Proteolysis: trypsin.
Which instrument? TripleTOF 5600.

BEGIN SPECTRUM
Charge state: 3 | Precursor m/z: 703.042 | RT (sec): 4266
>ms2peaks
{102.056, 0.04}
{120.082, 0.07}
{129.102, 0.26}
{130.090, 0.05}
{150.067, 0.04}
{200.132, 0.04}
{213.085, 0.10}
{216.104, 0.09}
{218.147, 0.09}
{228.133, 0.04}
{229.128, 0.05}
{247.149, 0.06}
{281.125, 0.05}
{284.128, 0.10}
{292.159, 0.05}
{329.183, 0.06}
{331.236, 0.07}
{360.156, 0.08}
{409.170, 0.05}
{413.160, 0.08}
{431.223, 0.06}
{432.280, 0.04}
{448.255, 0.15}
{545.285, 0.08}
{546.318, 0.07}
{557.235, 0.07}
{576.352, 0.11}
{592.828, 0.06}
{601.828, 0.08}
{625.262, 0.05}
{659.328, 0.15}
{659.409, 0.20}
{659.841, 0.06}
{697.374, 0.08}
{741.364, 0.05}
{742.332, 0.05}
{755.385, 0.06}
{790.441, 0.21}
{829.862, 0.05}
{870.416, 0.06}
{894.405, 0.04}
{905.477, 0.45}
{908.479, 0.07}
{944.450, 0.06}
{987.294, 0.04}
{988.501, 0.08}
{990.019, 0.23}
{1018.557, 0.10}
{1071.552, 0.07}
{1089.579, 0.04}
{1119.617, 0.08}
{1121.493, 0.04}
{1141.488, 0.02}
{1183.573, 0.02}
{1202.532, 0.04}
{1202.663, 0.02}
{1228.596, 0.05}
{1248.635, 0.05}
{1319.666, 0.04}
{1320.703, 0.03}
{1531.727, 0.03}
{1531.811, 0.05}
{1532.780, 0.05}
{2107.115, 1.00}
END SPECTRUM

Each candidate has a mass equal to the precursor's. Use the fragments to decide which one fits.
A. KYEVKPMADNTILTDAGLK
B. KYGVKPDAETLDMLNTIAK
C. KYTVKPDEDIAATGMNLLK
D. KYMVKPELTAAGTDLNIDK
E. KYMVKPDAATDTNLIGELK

Option B. Matched ions (b and y): 2 for A, 21 for B, 2 for C, 2 for D and 2 for E.

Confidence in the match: confident, 99%
Assigned peaks: E immonium 102.056, y1-H2O 129.102, int(PD) 213.085, y2 218.147, int(LN) 228.133, int(LNT) 329.183, y3 331.236, int(LDM) 360.156, b4-NH3 431.223, y4 432.280, b4 448.255, b10^2 545.285, y5 546.318, b5 576.352, b11-H2O^2 592.828, b11^2 601.828, b12^2 659.328, y6 659.409, parent-NH3^3 697.374, y7 790.441, y8 905.477, y17^2 908.479, b9 988.501, y18^2 990.019, y9 1018.557, b10-H2O 1071.552, b10 1089.579, y10 1119.617, b11 1202.663, y11 1248.635, y12 1319.666, parent 2107.115